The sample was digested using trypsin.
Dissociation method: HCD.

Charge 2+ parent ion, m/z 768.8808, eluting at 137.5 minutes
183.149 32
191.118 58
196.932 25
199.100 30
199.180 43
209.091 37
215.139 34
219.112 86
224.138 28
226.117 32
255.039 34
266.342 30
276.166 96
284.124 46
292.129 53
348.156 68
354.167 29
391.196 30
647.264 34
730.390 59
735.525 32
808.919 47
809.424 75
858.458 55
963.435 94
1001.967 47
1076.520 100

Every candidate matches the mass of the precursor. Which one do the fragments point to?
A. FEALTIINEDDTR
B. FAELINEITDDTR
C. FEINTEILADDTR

B

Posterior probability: 0.99
Peaks accounted for: 276.166 is y2, 391.196 is y3, 963.435 is y8, 1076.520 is y9, 219.112 is b2, 348.156 is b3, 191.118 is a2